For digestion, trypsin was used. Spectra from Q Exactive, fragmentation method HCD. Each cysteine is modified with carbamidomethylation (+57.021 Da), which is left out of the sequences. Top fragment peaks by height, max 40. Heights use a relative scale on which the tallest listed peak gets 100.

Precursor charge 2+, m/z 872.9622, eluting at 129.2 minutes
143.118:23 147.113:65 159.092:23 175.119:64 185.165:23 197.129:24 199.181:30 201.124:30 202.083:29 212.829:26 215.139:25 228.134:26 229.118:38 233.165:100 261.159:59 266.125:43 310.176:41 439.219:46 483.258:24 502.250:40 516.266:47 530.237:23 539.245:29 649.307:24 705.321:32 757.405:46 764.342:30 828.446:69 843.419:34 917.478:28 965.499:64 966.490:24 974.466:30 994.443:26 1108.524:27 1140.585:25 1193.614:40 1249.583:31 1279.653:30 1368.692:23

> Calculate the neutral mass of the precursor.
In daltons, 1743.910, from (m/z − 1.00728) × 2.

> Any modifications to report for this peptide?
Yes, modified as follows: cyclisation to pyroglutamate on the N-terminus.

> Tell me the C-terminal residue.
R (arginine).

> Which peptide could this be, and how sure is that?
[Gln->pyro-Glu]-QVLDIDLHAQIHFGR [confident]

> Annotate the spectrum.
175.119,y1
439.219,b4
483.258,y8++
516.266,y4
649.307,b6-H2O
757.405,y6
828.446,y7
917.478,b8
965.499,y8
1193.614,y10